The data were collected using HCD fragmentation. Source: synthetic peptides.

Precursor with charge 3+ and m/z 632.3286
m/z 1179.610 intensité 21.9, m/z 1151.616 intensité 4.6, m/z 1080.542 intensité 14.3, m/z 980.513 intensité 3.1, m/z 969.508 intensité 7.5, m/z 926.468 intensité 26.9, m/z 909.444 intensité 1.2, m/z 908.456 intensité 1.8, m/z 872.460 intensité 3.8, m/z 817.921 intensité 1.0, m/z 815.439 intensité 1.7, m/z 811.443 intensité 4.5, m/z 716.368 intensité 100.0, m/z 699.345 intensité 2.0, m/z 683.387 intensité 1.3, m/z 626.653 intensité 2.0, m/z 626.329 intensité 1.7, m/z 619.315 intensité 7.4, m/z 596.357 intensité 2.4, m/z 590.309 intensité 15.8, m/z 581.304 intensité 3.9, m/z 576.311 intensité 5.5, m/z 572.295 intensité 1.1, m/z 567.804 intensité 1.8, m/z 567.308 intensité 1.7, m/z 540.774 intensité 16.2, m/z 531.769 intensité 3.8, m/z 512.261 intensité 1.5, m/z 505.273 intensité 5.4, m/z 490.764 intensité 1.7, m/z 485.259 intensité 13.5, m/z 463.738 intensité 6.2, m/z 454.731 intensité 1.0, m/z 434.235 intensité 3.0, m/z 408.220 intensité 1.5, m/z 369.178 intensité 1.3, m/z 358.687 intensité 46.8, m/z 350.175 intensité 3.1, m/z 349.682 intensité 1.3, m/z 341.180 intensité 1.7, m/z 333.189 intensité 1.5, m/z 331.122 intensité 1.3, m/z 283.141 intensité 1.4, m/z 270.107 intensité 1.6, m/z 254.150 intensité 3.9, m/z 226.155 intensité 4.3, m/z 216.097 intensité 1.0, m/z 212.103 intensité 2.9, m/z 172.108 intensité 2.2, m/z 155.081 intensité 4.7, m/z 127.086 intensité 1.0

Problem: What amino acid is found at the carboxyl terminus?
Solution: Arginine (R)

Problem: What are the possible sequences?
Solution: GPLRATSQDPGVPNATTGR (prob. 99%)

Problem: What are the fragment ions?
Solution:
a2	127.086
b2	155.081
internal PN	212.103
internal SQ	216.097
internal PGV	254.150
internal DPG	270.107
internal PNA	283.141
y3	333.189
y7-H2O²⁺	349.682
y7-NH3²⁺	350.175
y7²⁺	358.687
internal DPGV	369.178
y8²⁺	408.220
y4	434.235
b9-H2O²⁺	454.731
b9²⁺	463.738
y10²⁺	485.259
y5	505.273
b10²⁺	512.261
b11-H2O²⁺	531.769
b11²⁺	540.774
b12-H2O²⁺	581.304
b12²⁺	590.309
b6	596.357
y6	619.315
p-H2O³⁺	626.329
p-NH3³⁺	626.653
b7	683.387
y7-NH3	699.345
y7	716.368
b8	811.443
y8	815.439
y9	872.460
b9-H2O	908.456
b9-NH3	909.444
b9	926.468
y10	969.508
b11	1080.542
a12	1151.616
b12	1179.610